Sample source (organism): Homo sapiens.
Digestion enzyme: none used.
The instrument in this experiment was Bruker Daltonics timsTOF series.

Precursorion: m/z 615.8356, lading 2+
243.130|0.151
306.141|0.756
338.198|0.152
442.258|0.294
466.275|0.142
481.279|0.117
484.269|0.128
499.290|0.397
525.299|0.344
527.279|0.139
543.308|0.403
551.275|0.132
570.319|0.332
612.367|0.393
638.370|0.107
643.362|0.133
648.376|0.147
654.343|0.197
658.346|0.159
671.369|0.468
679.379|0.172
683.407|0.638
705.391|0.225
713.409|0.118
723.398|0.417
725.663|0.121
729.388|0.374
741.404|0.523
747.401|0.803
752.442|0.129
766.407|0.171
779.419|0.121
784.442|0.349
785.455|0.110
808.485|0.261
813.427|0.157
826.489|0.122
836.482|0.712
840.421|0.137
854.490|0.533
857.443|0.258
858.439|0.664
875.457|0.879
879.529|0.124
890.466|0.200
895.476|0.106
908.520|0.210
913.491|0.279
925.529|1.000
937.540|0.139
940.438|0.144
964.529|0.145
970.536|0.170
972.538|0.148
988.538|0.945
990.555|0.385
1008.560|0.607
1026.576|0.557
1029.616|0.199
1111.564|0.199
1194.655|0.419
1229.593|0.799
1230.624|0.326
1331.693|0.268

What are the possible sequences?
ELLQKELATW, 99%

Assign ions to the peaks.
[(925.529, "b8"), (988.538, "y8"), (875.457, "y7"), (747.401, "y6"), (306.141, "y2"), (836.482, "b7-H2O"), (858.439, "y7-NH3"), (1008.560, "b9-H2O"), (1026.576, "b9"), (854.490, "b7"), (741.404, "b6"), (723.398, "b6-H2O"), (499.290, "internal LQKE"), (612.367, "b5"), (729.388, "y6-H2O"), (442.258, "internal KELA"), (857.443, "y7-H2O"), (970.536, "y8-H2O"), (243.130, "b2"), (484.269, "b4"), (826.489, "a7"), (713.409, "a6")]

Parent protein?
Protein S100-A3 (S100A3, P33764), residues 36 to 45.

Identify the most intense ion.
The peak at m/z 925.529 is the ion b8, which here means the first 8 residues (ELLQKELA), charge 1+.

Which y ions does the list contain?
y2, y6, y7 and y8.